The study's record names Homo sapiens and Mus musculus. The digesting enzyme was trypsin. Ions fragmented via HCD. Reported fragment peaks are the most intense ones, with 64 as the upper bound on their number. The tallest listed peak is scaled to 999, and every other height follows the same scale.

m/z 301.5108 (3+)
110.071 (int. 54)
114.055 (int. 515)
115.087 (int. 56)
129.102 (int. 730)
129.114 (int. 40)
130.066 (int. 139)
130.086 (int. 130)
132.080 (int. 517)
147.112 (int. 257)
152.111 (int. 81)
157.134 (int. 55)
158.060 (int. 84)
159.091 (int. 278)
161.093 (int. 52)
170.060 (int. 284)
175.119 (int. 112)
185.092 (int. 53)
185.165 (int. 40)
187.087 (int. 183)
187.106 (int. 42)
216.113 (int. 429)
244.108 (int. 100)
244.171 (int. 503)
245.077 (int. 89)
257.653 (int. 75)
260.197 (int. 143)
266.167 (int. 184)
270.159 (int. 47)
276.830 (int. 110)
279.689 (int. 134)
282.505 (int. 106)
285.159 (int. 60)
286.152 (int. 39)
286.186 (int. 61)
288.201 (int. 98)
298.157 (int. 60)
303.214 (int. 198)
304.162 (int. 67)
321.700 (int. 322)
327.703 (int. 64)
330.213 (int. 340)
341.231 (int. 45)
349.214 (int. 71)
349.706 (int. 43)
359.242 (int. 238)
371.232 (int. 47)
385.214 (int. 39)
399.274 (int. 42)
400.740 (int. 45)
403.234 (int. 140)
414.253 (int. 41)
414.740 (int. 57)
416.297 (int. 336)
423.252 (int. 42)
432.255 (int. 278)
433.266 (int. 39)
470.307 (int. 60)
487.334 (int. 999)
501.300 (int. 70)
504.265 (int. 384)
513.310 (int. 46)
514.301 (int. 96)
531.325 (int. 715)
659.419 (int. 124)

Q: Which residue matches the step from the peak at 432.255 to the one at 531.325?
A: A difference of 99.070 is observed; it matches valine (V), residue mass 99.068.

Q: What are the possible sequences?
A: GWKVERK, near certain

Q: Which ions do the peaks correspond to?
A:
- y(1)-H2O, 129.10
- y(4), 531.33
- a(2), 216.11
- y(5)++, 330.21
- y(5)-NH3++, 321.70
- W immonium, 159.09
- y(3), 432.26
- y(1), 147.11
- y(2), 303.21
- y(4)++, 266.17
- y(1)-NH3, 130.09
- y(5), 659.42
- y(6)+++, 282.51
- b(2), 244.11
- y(4)-NH3, 514.30
- y(2)++, 152.11
- y(4)-NH3++, 257.65
- y(2)-NH3, 286.19
- y(6)-NH3++, 414.74
- y(4)-H2O, 513.31
- y(6)++, 423.25
- internal WKV, 414.25
- R immonium, 129.11